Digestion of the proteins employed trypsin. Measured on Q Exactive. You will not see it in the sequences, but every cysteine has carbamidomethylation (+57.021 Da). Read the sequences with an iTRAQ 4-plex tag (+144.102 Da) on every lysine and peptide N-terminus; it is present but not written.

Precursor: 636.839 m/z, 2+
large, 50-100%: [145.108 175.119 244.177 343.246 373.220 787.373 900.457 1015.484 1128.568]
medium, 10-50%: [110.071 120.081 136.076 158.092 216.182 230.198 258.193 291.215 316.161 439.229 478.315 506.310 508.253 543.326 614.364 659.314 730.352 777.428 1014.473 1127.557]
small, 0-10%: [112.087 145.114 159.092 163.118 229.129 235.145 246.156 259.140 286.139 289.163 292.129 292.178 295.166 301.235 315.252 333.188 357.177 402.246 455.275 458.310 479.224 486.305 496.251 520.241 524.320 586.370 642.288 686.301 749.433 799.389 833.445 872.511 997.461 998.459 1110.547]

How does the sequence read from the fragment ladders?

The precursor is at m/z 636.839, its charge is 2+, and its neutral mass is 1271.663 Da.

y fragments, read from the C-terminus, starting with one water and one proton (19.018):
y1 175.119: +156.101 = R
y2 246.156: +71.037 = A
y3 333.188: +87.032 = S
y4 496.251: +163.063 = Y
y5 659.314: +163.063 = Y
y6 730.352: +71.038 = A
y7 787.373: +57.021 = G
y8 900.457: +113.084 = L/I
y9 1015.484: +115.027 = D
Going from the last y ion to the whole peptide (MH+): 257.19 = L/I with the terminal +144.10

b series, N-terminal residue first, counted from a proton (1.007):
b1 258.193: +257.186 = L/I with the terminal +144.10
b2 373.220: +115.027 = D
b3 486.305: +113.085 = L/I
b4 543.326: +57.021 = G
b5 614.364: +71.038 = A
b6 777.428: +163.064 = Y

Result: LDLGAYYSAR, 1271.663 Da (calculated). The masses do not tell L from I, so that choice is not read from the ladders.

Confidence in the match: 0.99
Fragment matches:
  112.087 imm. R-NH3
  136.076 imm. Y
  145.108 cleaved tag
  158.092 y1-NH3
  175.119 y1
  229.129 y2-NH3
  230.198 a1
  246.156 y2
  258.193 b1
  286.139 internal DLG
  292.129 internal GAY
  316.161 y3-NH3
  333.188 y3
  357.177 internal DLGA
  373.220 b2
  458.310 a3
  479.224 y4-NH3
  486.305 b3
  496.251 y4
  543.326 b4
  586.370 a5
  614.364 b5
  642.288 y5-NH3
  659.314 y5
  730.352 y6
  749.433 a6
  777.428 b6
  787.373 y7
  900.457 y8
  998.459 y9-NH3
  1015.484 y9